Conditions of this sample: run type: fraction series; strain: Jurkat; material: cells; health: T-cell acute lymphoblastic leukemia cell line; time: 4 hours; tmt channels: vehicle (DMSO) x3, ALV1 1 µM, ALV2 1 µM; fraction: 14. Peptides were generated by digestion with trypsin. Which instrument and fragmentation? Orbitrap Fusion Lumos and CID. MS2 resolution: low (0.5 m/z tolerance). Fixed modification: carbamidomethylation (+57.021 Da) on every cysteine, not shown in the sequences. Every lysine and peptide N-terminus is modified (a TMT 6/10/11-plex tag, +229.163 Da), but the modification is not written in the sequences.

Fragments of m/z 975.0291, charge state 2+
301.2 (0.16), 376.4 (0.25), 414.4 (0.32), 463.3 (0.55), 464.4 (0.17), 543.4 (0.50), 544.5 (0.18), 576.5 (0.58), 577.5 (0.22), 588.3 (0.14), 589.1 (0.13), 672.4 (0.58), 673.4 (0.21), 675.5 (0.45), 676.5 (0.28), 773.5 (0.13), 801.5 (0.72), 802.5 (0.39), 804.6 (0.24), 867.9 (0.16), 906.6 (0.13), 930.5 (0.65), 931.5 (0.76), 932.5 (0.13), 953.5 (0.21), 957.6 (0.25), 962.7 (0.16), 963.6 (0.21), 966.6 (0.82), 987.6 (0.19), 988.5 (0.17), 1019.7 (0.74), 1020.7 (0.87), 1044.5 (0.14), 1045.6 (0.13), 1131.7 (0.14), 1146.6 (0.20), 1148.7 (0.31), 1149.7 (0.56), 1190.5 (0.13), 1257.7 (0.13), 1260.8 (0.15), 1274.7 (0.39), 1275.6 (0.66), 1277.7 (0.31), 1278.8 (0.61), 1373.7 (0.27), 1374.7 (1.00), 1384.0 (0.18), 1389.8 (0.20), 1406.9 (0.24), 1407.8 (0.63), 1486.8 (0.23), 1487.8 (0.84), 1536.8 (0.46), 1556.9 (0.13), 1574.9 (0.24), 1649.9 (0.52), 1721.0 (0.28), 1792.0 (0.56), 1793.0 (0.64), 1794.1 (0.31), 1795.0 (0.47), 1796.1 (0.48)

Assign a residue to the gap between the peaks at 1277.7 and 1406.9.
A difference of 129.2 is observed; it matches glutamate (E), residue mass 129.0.

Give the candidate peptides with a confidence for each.
- ALEEEEGGTEVLSK [firm, 99%]

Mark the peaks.
376.4 -> y1, 463.3 -> y2, 576.5 -> y3, 675.5 -> y4, 804.6 -> y5, 962.7 -> y7, 1019.7 -> y8, 1148.7 -> y9, 1277.7 -> y10, 1406.9 -> y11, 301.2 -> b1, 414.4 -> b2, 543.4 -> b3, 672.4 -> b4, 801.5 -> b5, 930.5 -> b6, 987.6 -> b7, 1044.5 -> b8, 1274.7 -> b10, 1373.7 -> b11, 1486.8 -> b12, 1131.7 -> y9-NH3, 1389.8 -> y11-NH3, 773.5 -> a5, 464.4 -> y2 iso1, 544.5 -> b3 iso1, 577.5 -> y3 iso1, 673.4 -> b4 iso1, 802.5 -> b5 iso1

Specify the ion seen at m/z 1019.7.
The peak at m/z 1019.7 is assigned to y8, which represents the last 8 residues (GGTEVLSK), charge 1+.

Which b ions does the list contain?
b1, b2, b3, b4, b5, b6, b7, b8, b10, b11 and b12.

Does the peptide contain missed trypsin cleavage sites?
Zero missed sites.

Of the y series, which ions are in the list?
y1, y2, y3, y4, y5, y7, y8, y9, y10 and y11.